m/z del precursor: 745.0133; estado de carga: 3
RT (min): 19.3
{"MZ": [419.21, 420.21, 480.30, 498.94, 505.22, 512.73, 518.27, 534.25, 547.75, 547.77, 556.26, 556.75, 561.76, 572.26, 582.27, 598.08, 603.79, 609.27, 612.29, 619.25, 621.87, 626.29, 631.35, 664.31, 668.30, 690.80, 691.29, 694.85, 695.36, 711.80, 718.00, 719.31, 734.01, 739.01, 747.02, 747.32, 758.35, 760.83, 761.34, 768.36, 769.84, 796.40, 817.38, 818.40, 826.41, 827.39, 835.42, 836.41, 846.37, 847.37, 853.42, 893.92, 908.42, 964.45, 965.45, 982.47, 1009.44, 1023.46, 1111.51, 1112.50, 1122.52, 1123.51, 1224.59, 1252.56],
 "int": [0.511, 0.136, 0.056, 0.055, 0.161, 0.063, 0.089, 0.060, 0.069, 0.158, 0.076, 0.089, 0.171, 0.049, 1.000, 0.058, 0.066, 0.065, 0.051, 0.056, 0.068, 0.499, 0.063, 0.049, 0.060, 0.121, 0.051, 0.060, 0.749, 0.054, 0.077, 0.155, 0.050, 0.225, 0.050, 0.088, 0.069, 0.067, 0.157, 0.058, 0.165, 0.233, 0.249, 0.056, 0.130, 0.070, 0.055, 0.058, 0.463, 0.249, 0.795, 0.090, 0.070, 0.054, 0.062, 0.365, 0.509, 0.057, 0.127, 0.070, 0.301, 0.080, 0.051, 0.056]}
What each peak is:
419.21	y3 +PM[Oxidation]R
582.27	y4 +Y
695.36	y5 +L
796.40	y6 +T
853.42	y7 +G
982.47	y8 +E
1111.51	y9 +E
556.26	y9^2
1224.59	y10 +L
747.32	b8
846.37	b9 +V
1009.44	b10 +Y
505.22	b10^2
1122.52	b11 +L
561.76	b11^2
626.29	b12^2 +E
690.80	b13^2 +E
719.31	b14^2 +G
769.84	b15^2 +T
518.27	y4-CH4SO
631.35	y5-CH4SO
835.42	y7-H2O
836.41	y7-NH3
964.45	y8-H2O
965.45	y8-NH3
547.75	y9-NH3^2
603.79	y10-H2O^2
760.83	b15-H2O^2
817.38	b16-H2O^2
739.01	prec-H2O^3
556.75	y9^2 13C
Rank 1: GAGSHSSYVYLEEGTLYPM[Oxidation]R
Probability: 99%
Could also be: none close
PTMs: oxidation on M19
Molecular formula: C98H145N25O33S
Cleavages seen: 10 of 19
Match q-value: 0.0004
Order taken from the database: G1-Y8, P18-R20

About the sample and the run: Organisms in this study: Pichia kudriavzevii and Pichia kluyveri. Sample conditions: material: cells from culture; treatment: mono-culture. The proteins had been digested by trypsin. Instrument | timsTOF Pro.